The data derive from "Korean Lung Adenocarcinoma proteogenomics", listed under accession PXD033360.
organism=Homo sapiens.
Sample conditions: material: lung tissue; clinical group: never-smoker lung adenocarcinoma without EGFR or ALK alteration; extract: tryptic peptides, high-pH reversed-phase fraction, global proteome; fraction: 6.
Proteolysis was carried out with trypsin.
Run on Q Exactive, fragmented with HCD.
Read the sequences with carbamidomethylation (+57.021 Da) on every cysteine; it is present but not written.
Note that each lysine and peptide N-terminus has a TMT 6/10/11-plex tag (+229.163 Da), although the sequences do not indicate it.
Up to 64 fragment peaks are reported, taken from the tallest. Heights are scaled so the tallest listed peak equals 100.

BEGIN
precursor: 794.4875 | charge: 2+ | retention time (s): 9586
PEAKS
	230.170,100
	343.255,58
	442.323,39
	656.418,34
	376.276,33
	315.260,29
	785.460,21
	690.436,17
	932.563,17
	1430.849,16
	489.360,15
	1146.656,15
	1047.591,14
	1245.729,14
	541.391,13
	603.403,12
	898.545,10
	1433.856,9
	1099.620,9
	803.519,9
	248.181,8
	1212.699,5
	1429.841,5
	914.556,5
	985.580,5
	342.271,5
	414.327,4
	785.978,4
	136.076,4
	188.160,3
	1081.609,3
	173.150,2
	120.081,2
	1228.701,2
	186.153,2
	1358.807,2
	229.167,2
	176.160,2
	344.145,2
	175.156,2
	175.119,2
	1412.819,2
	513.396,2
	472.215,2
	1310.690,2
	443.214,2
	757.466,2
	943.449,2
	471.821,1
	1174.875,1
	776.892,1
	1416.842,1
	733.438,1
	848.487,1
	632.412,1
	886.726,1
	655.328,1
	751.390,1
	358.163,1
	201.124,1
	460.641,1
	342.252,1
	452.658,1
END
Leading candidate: IVVDELSNLK (prob. 99%)
Bonds covered: 9 of 9
Taxon: Homo sapiens
Measured neutral mass: 1586.960 Da
Labelled peaks: {"376.276": "y(1)", "489.360": "y(2)", "603.403": "y(3)", "690.436": "y(4)", "803.519": "y(5)", "932.563": "y(6)", "1047.591": "y(7)", "1146.656": "y(8)", "1245.729": "y(9)", "343.255": "b(1)", "442.323": "b(2)", "541.391": "b(3)", "656.418": "b(4)", "785.460": "b(5)", "898.545": "b(6)", "985.580": "b(7)", "1099.620": "b(8)", "1212.699": "b(9)", "914.556": "y(6)-H2O", "1228.701": "y(9)-NH3", "1081.609": "b(8)-H2O", "315.260": "a(1)", "414.327": "a(2)", "513.396": "a(3)", "757.466": "a(5)", "785.978": "prec-NH3++", "201.124": "internal LS", "344.145": "internal VDE", "358.163": "internal DEL", "443.214": "internal VVDE", "230.170": "tag ion"}